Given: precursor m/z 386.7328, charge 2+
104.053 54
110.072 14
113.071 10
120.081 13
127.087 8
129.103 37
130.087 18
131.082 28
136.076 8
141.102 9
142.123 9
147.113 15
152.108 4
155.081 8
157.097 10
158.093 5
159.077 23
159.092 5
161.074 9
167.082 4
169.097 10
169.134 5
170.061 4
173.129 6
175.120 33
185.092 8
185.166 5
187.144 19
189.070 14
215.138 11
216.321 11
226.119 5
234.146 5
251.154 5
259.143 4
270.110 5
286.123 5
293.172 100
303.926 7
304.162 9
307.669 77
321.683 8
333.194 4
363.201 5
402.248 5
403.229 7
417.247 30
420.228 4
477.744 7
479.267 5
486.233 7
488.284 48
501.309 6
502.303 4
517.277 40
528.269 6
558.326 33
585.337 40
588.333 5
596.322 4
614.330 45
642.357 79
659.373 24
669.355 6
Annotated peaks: y7-NH3 (642.357) | y1-H2O (129.103) | y6 (558.326) | y7 (659.373) | a2 (187.144) | y1-NH3 (130.087) | y1 (147.113) | b2 (215.138) | y5 (501.309) | y5(2+) (251.154) | y2 (234.146)
Candidate sequences:
1) LTGPGLSK 0.99
Modifications: none; Error: +2.6 ppm; Bond coverage: 5 of 7; Source protein: Marginal zone B- and B1-cell-specific protein (Mzb1, Q9D8I1); Protein positions: 112-119
Likely interfering peptide: MGPAIER (2+, m/z 387.20): y1 (175.120) | b2 (189.070) | b3 (286.123) | y2 (304.162) | y3 (417.247) | y4 (488.284) | y5 (585.337)

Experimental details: Source species: Mus musculus. Recorded for this sample: genotype: wild type; health: healthy. Digest: trypsin. Acquisition details: instrument Q Exactive HF-X, fragmentation HCD.